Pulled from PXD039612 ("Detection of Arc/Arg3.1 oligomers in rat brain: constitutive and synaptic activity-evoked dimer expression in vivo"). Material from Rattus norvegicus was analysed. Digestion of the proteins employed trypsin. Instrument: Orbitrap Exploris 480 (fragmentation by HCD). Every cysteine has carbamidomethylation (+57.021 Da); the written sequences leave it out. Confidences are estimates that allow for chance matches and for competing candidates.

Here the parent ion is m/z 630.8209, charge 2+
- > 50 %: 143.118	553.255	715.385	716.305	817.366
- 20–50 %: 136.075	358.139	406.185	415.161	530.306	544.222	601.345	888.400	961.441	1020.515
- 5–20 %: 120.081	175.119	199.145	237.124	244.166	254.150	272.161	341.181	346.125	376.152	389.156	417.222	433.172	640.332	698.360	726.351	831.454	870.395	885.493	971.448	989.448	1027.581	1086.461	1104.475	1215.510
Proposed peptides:
#1 (pyro)-QYTGINAINQR | 99%
PTMs: cyclisation to pyroglutamate on the N-terminus; Elemental formula: C54H85N17O18; Theoretical neutral mass: 1259.6258 Da; Explained intensity: 35%; Cleavages seen: 7 of 10; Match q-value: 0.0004; Source protein: Actin related protein 3B (Actr3b, A0ABK0LJX9); Species: Rattus norvegicus
Peak assignments: {"715.385": "y6", "601.345": "y5", "415.161": "b4-H2O", "136.075": "imm(Y)", "530.306": "y4", "358.139": "b3-H2O", "433.172": "b4", "417.222": "y3", "175.119": "y1", "885.493": "y8", "254.150": "int(TGI-H2O)", "272.161": "int(TGI)", "698.360": "y6-NH3", "376.152": "b3"}